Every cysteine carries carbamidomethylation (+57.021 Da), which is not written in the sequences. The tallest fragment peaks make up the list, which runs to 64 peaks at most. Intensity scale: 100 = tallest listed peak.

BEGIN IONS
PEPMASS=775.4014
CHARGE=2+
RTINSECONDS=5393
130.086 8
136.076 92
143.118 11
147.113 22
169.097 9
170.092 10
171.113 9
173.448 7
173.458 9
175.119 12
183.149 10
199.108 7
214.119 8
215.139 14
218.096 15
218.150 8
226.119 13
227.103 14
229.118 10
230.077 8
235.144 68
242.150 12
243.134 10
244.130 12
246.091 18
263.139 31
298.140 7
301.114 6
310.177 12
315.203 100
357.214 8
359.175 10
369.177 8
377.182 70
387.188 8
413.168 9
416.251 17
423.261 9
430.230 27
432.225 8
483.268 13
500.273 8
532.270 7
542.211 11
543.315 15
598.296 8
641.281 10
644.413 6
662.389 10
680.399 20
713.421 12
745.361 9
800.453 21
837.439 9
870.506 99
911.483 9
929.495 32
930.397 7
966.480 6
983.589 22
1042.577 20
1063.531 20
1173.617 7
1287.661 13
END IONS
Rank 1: YVNMIESGIIDPAK
Confidence: 0.99
Modifications: none | Elemental formula: C69H112N16O22S | Calculated monoisotopic mass: 1548.7858 Da | Mass error: +1.6 ppm | Matched intensity: 60% | Backbone bonds with an ion: 11 of 13 | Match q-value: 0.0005 | Protein's organism: Fusobacterium nucleatum | Measured neutral mass: 1548.788 Da | Order not fixed by the main ion series: Y1-V2, G8-I9
Labelled peaks: {"147.113": "y1", "218.150": "y2", "315.203": "y3", "430.230": "y4", "543.315": "y5", "713.421": "y7", "357.214": "y7 2+", "800.453": "y8", "929.495": "y9", "1042.577": "y10", "1173.617": "y11", "1287.661": "y12", "263.139": "b2", "377.182": "b3", "130.086": "y1-NH3", "911.483": "y9-H2O", "359.175": "b3-H2O", "235.144": "a2", "143.118": "GI-CO internal", "169.097": "PA internal", "171.113": "GI internal", "214.119": "VN internal", "215.139": "IE-CO internal", "218.096": "NM-CO internal", "229.118": "ID internal", "243.134": "IE internal", "246.091": "NM internal", "387.188": "IESG internal", "136.076": "Y immonium"}

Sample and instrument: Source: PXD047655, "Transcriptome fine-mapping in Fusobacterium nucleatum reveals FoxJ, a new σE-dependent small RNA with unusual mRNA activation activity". Biological source: Fusobacterium nucleatum subsp. nucleatum ATCC 23726. Sample conditions: strain: ATCC 23726; material: cells; genome: NZ_CP028109.1. Protein digestion was performed with trypsin. The mass spectrometer used was Orbitrap Fusion, with HCD as the fragmentation method.